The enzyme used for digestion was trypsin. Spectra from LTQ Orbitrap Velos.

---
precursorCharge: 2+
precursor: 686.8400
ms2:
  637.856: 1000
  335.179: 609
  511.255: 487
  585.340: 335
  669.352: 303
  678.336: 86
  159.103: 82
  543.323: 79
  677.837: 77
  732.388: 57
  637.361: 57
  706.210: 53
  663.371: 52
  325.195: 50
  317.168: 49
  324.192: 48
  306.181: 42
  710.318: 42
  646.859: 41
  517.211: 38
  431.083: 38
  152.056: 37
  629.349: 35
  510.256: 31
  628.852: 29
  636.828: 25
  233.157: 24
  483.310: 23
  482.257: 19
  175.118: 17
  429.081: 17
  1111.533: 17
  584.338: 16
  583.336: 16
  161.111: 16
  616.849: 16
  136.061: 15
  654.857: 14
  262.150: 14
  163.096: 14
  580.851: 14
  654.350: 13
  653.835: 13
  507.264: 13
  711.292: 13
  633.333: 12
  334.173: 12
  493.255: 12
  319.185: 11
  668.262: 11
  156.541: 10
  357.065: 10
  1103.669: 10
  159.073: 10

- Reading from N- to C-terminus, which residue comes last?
  R = arginine.

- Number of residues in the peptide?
  It has 9 residues.

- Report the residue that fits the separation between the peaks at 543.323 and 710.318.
  Gap 166.995: serine (S) with phosphorylation, residue mass 166.998.

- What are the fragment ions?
  175.12,y1 +R
262.15,y2 +S
543.32,y5 +PAI
710.32,y6 +S[Phospho]
663.37,b3 +[iTRAQ8plex]-SRD
1111.53,b7
732.39,b4-H3PO4
637.86,parent-H3PO4²⁺
677.84,parent-H2O²⁺
678.34,parent-NH3²⁺

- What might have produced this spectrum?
  [iTRAQ8plex]-SRDS[Phospho]PAISR, good, 90%

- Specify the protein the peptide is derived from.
  Nuclear pore complex protein Nup153 (PHATRDRAFT_43752, B7FTC3), residues 1973 to 1981.